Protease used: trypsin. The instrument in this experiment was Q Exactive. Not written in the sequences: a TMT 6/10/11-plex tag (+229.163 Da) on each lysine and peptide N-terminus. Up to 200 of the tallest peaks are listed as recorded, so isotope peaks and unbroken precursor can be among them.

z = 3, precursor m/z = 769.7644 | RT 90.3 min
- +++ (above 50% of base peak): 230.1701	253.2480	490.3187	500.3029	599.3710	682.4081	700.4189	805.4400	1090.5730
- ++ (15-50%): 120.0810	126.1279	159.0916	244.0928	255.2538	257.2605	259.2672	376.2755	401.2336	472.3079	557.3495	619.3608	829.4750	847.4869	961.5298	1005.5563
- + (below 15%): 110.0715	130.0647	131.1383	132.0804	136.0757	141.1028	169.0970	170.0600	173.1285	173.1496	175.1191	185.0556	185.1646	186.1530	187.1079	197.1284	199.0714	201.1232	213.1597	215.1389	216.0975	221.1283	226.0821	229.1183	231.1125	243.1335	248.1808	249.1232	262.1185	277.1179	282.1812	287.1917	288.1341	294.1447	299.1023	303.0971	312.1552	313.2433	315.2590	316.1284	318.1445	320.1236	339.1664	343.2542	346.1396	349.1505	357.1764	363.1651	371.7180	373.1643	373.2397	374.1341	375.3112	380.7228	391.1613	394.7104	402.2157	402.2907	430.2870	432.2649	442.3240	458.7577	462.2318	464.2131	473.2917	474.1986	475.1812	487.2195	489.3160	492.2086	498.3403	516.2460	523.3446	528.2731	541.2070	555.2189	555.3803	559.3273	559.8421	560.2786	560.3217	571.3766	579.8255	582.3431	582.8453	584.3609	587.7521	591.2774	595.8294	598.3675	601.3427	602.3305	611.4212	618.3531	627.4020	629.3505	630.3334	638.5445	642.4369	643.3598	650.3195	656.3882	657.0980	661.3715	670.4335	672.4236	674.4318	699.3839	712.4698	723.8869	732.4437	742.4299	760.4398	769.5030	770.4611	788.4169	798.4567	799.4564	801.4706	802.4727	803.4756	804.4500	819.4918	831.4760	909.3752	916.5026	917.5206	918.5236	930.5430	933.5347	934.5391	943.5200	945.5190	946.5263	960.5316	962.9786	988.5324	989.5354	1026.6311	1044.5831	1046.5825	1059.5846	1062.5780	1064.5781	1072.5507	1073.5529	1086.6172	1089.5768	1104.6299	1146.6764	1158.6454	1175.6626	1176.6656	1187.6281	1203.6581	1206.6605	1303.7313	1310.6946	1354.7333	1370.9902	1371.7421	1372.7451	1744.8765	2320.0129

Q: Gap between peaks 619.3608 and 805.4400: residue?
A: Spacing 186.0792 -> tryptophan (W), residue mass 186.0793.

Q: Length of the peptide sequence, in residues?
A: Its length is 16 residues.

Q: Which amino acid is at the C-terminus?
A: K (lysine).

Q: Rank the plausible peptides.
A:
  GNVVTFNELVSIWENK | 99%

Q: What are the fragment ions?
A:
- Imm-F, 120.08
- reporter, 126.13
- reporter, 131.14
- Imm-W, 159.09
- VS-18 internal, 169.10
- VT-28 internal, 173.13
- LV-28 internal, 185.16
- VS internal, 187.11
- VT internal, 201.12
- LV internal, 213.16
- EL-28 internal, 215.14
- NE-28 internal, 216.10
- TF-28 internal, 221.13
- NE-18 internal, 226.08
- tag ion, 230.17
- TF-18 internal, 231.11
- EL internal, 243.13
- NE internal, 244.09
- TF internal, 249.12
- FN internal, 262.12
- b1, 287.19
- WE-28 internal, 288.13
- WE internal, 316.13
- NEL-18 internal, 339.17
- NEL internal, 357.18
- TFN internal, 363.17
- a2, 373.24
- y1, 376.28
- FNE internal, 391.16
- y4-17(2+), 394.71
- b2, 401.23
- VTFN internal, 462.23
- a3, 472.31
- y2-17, 473.29
- y2, 490.32
- TFNE internal, 492.21
- b3, 500.30
- SIWE internal, 516.25
- a4, 571.38
- b4-17, 582.34
- b4, 599.37
- y3-17, 602.33
- y3, 619.36
- a5, 672.42
- b5-18, 682.41
- b5, 700.42
- y4-17, 788.42
- y4, 805.44
- a6, 819.49
- b6-18, 829.48
- b6, 847.49
- y5, 918.52
- a7, 933.53
- a7 M+1, 934.54
- b7-18, 943.52
- y14-17(2+), 945.52
- b7, 961.53
- y6-17, 988.53
- y6-17 M+1, 989.54
- y6, 1005.56
- a8, 1062.58
- y7-18, 1086.62
- b8, 1090.57
- y7, 1104.63
- a9, 1175.66
- a9 M+1, 1176.67
- b9, 1203.66
- b11-18, 1371.74
- b11-18 M+1, 1372.75

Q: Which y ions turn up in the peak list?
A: y1, y2, y3, y4, y5, y6 and y7.

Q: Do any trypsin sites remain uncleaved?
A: There are none.

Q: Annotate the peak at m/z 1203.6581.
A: m/z 1203.6581 represents b9, namely the first 9 residues (GNVVTFNEL), charge 1+.

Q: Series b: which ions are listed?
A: b1, b2, b3, b4, b5, b6, b7, b8 and b9.